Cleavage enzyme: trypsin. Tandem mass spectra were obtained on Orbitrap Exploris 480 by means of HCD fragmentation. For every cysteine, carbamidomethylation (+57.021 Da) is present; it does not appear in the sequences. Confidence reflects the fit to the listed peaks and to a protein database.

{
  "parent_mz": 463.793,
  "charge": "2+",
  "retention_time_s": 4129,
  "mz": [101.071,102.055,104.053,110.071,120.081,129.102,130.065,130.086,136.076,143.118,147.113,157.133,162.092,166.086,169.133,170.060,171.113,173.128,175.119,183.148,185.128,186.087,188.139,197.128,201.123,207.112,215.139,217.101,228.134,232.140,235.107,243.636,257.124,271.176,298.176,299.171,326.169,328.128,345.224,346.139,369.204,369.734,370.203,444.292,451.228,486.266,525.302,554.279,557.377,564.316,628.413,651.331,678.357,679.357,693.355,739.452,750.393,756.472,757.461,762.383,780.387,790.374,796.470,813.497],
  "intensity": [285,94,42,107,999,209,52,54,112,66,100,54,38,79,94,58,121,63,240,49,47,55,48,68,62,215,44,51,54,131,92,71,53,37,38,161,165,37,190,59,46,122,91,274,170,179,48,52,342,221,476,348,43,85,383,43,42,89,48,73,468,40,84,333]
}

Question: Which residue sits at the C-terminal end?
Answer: R, arginine.

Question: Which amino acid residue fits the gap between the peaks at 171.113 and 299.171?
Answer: Measured gap 128.058 versus residue mass 128.059: a match to glutamine (Q).

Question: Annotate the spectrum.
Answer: 101.071 = imm Q, 143.118 = a2, 171.113 = b2, 175.119 = y1, 232.140 = y2, 257.124 = internal GQA, 271.176 = a3, 299.171 = b3, 345.224 = y3, 444.292 = y4, 557.377 = y5, 628.413 = y6, 739.452 = y7-17, 756.472 = y7, 796.470 = y8-17, 813.497 = y8

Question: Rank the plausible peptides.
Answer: LGQALVLGR (prob. 0.99)
Looks chimeric with: FSEIFER/2 at m/z 464.23, with 235.107 = b2, 451.228 = y3, 564.316 = y4, 693.355 = y5, 780.387 = y6